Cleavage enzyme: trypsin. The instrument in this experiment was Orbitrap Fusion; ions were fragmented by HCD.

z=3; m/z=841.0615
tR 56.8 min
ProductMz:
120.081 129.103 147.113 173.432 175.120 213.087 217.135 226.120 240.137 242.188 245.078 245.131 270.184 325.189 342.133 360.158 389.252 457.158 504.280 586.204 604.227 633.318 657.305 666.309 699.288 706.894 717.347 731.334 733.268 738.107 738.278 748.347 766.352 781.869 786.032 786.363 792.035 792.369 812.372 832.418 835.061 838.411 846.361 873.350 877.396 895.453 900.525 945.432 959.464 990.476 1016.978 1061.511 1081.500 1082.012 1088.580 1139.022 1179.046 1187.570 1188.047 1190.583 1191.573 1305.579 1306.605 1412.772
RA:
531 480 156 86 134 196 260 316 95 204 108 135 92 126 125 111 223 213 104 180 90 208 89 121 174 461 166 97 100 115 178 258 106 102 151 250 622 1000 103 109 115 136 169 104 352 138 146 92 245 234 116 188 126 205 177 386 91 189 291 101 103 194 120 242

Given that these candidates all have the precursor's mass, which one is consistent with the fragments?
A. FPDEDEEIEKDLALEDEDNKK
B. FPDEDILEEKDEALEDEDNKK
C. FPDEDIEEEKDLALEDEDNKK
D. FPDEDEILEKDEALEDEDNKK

Answer: D
Number of matched b and y ions: 18 for A, 21 for B, 19 for C and 24 for D.

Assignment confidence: 0.99
Peak labels:
y20+++ M+1: 792.369
y20+++: 792.035
imm. F: 120.081
y1-H2O+: 129.103
y19++: 1139.022
y7+: 877.396
b20++: 1188.047
a2+: 217.135
y6+: 748.347
y16++: 959.464
y8+: 990.476
y3+: 389.252
int PDED: 457.158
y5+: 633.318
int PD: 213.087
y11+: 1305.579
y9+: 1061.511
b5-H2O+: 586.204
int PDEDEI: 699.288
b7+: 846.361
y12++: 717.347
y1+: 147.113
y14++: 838.411
b2+: 245.131
y18++: 1081.500
int PDE: 342.133
b11++: 666.309
y17++: 1016.978
precursor-H2O+++: 835.061
b3+: 360.158
int DE: 245.078
b13++: 766.352
y4+: 504.280
y13++: 781.869
b6+: 733.268
y6-NH3+: 731.334
y20-NH3++: 1179.046
b5+: 604.227
b11-H2O++: 657.305